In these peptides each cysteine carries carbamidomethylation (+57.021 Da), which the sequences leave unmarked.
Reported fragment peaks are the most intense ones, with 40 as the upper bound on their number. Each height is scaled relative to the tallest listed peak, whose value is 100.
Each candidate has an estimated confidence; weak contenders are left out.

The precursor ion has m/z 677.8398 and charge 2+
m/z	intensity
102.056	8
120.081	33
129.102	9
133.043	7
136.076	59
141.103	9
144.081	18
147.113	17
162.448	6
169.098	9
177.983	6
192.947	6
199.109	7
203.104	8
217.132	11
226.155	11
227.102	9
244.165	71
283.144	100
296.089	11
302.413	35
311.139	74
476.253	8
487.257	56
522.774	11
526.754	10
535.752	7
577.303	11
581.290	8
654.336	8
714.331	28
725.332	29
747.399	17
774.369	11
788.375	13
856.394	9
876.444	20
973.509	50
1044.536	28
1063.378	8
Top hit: YFAPEGLTTMPK
Match probability: 0.99
Modified residues: none
Explained intensity: 73%
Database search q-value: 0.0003
Protein: Inter-alpha-trypsin inhibitor heavy chain H4 (ITIH4, Q14624)
Species: Homo sapiens
Precursor neutral mass: 1353.665 Da
Specificity: one end was not made by the enzyme
Ion assignments:
102.056	8	imm E
120.081	33	imm F
129.102	9	y1-H2O+
133.043	7	?
136.076	59	imm Y
141.103	9	internal AP-CO
144.081	18	?
147.113	17	y1+
162.448	6	?
169.098	9	internal AP
177.983	6	?
192.947	6	?
199.109	7	internal PE-CO
203.104	8	internal TT
217.132	11	?
226.155	11	y2-H2O+
227.102	9	internal PE
244.165	71	y2+
283.144	100	a2+
296.089	11	?
302.413	35	?
311.139	74	b2+
476.253	8	y4+
487.257	56	y9++
522.774	11	y10++
526.754	10	?
535.752	7	?
577.303	11	y5+
581.290	8	?
654.336	8	?
714.331	28	?
725.332	29	?
747.399	17	y7+
774.369	11	?
788.375	13	?
856.394	9	?
876.444	20	y8+
973.509	50	y9+
1044.536	28	y10+
1063.378	8	?

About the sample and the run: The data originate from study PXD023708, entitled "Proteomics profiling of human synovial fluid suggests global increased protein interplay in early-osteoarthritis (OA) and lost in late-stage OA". Taxonomy: Homo sapiens. Sample conditions: material: synovial fluid; clinical group: knee osteoarthritis. The protease used was trypsin. Setup: Q Exactive HF-X, HCD.